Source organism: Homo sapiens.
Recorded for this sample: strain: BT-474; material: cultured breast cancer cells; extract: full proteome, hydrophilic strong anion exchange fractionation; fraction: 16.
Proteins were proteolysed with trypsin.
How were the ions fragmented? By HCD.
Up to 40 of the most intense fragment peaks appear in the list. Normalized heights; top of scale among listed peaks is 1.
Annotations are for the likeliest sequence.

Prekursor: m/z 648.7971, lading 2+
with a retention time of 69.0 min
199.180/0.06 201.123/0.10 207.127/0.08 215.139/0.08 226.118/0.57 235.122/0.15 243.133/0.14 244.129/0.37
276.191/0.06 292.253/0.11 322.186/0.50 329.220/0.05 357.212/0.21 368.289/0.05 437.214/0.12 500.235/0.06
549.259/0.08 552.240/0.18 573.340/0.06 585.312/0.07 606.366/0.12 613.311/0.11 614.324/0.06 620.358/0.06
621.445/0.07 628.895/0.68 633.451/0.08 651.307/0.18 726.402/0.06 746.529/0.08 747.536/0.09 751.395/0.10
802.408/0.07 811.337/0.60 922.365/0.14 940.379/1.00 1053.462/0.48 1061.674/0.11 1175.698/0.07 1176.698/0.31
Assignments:
y2 +FR 322.186
y3 +D 437.214
y4 +D 552.240
y5 +V 651.307
y6 +C[Carbamidomethyl] 811.337
y7 +E 940.379
y8 +I 1053.462
b2 +[Carbamyl]-SI 244.129
b3 +I 357.212
y7-H2O 922.365
b2-H2O 226.118
a3 329.220
IE-CO internal 215.139
IE internal 243.133
Likeliest peptide: [Carbamyl]-SIIEC[Carbamidomethyl]VDDFR
Probability: 99%
Formula: C54H85N15O20S
Calculated monoisotopic mass: 1295.5816 Da
Mass error: -1.5 ppm
Bonds covered: 7 of 9
Protein match: SEC23-interacting protein (SEC23IP, Q9Y6Y8)
Location: 463-472